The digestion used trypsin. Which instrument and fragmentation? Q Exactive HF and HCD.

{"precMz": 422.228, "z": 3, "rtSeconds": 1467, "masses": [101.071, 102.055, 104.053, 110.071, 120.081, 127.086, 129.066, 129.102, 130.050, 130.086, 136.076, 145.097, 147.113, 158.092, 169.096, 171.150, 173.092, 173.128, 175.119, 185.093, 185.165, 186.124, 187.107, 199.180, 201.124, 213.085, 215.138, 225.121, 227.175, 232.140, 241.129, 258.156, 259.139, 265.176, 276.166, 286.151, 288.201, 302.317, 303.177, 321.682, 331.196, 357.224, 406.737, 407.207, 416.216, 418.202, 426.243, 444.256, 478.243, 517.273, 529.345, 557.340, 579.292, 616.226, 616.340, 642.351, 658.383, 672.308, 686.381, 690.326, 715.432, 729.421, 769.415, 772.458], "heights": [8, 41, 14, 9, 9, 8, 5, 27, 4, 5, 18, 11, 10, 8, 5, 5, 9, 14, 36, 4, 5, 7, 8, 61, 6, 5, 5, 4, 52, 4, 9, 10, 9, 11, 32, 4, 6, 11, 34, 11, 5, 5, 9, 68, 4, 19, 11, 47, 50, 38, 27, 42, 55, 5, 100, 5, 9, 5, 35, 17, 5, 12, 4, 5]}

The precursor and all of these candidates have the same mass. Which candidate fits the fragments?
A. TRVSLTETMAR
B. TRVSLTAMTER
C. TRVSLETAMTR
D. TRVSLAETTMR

C, i.e. TRVSLETAMTR.

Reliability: 0.99
Interpreted peaks: y1 = 175.119, y2 = 276.166, y3 = 407.207, y4 = 478.243, y5 = 579.292, b2 = 258.156, b3 = 357.224, b4 = 444.256, b5 = 557.340, b6 = 686.381, y1-NH3 = 158.092, y2-NH3 = 259.139, y6-H2O = 690.326, b2-NH3 = 241.129, b4-H2O = 426.243, b7-H2O = 769.415, a5 = 529.345, a6 = 658.383, imm. E = 102.055, imm. M = 104.053
Probable second peptide in the scan: ILVVDAGR (2+), giving b2 = 227.175, y2 = 232.140, y3 = 303.177, y4 = 418.202, y5 = 517.273, y6 = 616.340, y7 = 729.421